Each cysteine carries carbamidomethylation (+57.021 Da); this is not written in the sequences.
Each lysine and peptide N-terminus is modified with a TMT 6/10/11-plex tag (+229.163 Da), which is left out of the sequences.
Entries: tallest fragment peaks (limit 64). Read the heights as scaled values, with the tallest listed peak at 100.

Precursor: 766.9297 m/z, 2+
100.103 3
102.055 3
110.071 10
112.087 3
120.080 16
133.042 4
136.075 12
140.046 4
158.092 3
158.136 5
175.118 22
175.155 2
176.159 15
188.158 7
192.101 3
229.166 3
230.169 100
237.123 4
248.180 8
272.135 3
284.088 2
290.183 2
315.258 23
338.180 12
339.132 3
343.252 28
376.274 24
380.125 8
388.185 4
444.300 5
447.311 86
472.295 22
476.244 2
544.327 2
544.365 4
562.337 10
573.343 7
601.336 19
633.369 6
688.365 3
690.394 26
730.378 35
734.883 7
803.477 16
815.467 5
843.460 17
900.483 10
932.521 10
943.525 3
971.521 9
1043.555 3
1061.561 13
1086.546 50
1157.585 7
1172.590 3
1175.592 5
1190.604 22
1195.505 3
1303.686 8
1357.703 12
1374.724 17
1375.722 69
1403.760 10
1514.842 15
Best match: IEEELGADAK
ID confidence: very high
Formula: C61[13C]8H115N13[15N]2O23 | Intensity explained: 64% | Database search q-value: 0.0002 | From protein: Enolase (NEMVEDRAFT_v1g229475, A7S5Z0) | Species: Nematostella vectensis | Neutral mass: 1531.845 Da | Order not shown by the fragments: none
Peak assignments: 376.274 [y(1)]; 447.311 [y(2)]; 562.337 [y(3)]; 633.369 [y(4)]; 690.394 [y(5)]; 803.477 [y(6)]; 932.521 [y(7)]; 1061.561 [y(8)]; 1190.604 [y(9)]; 343.252 [b(1)]; 472.295 [b(2)]; 601.336 [b(3)]; 730.378 [b(4)]; 843.460 [b(5)]; 900.483 [b(6)]; 971.521 [b(7)]; 1086.546 [b(8)]; 1157.585 [b(9)]; 544.327 [y(3)-H2O]; 1043.555 [y(8)-H2O]; 1172.590 [y(9)-H2O]; 315.258 [a(1)]; 444.300 [a(2)]; 573.343 [a(3)]; 815.467 [a(5)]; 943.525 [a(7)]; 102.055 [imm(E)]; 230.169 [intact tag]

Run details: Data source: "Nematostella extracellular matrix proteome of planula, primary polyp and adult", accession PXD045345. In terms of species, the sample is from Nematostella vectensis. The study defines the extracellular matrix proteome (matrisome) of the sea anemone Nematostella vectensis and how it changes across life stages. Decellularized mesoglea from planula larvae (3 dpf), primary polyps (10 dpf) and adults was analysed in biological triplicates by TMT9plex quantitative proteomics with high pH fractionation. Recorded for this sample: material: decellularized mesoglea (extracellular matrix). Peptides were produced with trypsin as the protease. Data acquired on Q Exactive.